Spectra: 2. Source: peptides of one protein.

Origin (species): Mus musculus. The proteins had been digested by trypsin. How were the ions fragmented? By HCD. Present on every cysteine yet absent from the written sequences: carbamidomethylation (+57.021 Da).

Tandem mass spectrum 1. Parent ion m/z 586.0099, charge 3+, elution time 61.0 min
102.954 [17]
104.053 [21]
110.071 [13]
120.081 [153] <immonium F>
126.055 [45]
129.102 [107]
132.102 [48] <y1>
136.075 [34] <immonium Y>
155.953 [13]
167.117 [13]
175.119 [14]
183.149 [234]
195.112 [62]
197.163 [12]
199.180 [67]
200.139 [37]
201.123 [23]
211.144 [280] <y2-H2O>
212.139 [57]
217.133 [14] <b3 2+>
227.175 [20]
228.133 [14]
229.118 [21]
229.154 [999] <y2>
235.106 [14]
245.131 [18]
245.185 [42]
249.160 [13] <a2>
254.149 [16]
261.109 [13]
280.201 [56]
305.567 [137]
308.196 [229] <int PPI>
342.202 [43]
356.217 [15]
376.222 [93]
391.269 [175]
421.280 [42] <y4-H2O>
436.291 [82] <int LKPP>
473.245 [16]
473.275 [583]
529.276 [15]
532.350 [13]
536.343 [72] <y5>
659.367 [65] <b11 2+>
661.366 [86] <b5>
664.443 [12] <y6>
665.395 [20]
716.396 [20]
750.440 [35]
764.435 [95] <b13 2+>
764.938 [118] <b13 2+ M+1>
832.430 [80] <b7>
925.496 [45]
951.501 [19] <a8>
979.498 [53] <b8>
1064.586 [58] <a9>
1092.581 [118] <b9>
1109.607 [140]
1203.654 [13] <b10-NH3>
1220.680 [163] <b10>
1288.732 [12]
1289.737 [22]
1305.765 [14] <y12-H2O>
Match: YLRLDGNFLKPPIPL
Assignment confidence: very high, 99%
Close rivals: none found

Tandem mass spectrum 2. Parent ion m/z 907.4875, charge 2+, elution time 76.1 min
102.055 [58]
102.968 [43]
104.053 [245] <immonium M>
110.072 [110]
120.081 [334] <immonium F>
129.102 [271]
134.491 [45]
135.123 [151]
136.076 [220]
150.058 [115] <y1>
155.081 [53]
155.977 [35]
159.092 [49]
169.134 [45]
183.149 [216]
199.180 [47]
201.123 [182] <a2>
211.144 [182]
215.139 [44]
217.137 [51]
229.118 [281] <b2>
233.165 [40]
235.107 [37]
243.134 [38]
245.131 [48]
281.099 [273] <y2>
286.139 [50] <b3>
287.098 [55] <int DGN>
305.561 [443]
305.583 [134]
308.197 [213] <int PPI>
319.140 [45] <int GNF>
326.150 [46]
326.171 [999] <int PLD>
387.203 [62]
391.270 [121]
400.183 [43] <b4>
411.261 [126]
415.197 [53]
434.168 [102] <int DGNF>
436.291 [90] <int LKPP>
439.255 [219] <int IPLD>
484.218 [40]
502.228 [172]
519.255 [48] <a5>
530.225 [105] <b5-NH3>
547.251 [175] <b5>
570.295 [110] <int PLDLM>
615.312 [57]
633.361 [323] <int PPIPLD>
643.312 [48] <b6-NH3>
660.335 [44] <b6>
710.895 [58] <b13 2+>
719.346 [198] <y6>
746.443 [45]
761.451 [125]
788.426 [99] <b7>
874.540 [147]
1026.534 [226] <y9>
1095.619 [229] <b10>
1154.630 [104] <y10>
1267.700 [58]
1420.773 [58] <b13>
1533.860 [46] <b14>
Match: LDGNFLKPPIPLDLMM
Assignment confidence: very high, 99%
Close rivals: none found

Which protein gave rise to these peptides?
Prolargin (Prelp, Q9JK53).

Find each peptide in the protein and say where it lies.
YLRLDGNFLKPPIPL (350-364), LDGNFLKPPIPLDLMM (353-368).

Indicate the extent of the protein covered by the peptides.
5% of the sequence (19 out of 378 residues).